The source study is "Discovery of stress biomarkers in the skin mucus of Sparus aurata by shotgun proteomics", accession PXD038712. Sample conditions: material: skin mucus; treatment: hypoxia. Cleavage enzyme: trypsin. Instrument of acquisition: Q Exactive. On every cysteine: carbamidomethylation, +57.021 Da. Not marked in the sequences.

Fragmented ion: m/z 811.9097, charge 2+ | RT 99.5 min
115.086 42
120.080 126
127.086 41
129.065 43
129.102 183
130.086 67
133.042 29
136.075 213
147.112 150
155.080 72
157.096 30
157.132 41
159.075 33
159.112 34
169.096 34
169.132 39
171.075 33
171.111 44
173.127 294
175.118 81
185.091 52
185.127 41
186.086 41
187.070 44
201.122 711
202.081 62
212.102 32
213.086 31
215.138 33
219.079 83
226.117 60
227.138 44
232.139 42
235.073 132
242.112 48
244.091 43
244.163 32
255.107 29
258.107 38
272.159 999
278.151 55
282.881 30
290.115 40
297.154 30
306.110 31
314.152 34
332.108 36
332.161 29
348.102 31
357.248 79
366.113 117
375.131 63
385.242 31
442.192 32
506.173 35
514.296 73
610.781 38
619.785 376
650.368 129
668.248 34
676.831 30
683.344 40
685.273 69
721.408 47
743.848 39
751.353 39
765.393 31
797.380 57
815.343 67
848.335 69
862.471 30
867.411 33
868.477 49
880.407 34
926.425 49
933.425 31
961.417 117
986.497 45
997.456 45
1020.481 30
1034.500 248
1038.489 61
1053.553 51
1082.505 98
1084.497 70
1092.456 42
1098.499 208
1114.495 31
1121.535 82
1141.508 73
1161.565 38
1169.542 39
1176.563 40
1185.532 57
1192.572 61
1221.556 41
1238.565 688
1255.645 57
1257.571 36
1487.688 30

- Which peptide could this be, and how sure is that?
  SLALPGSAENEYIMK (99%)

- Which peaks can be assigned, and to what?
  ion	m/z
b3	272.159
b2	201.122
y11	1238.565
y11++	619.785
a2	173.127
imm. Y	136.075
y1-H2O	129.102
y1	147.112
a4	357.248
y10	1141.508
int. PG	155.080
y9	1084.497
y1-NH3	130.086
y6	797.380
y2	278.151
y7	926.425
int. PGS	242.112
y8	997.456
int. EN	244.091
int. LA-CO	157.132
int. PG-CO	127.086
int. LA	185.127
y5	683.344
y11-H2O++	610.781
int. SA	159.075
int. PGSAE	442.192
a3	244.163
b4	385.242
Likely also present: M[+15.9949]SMASPSVGSM[+15.9949]FMAR (2+, m/z 811.34): y1 175.118, b2 235.073, b3 366.113, y7 815.343, y10 1098.499, y11 1185.532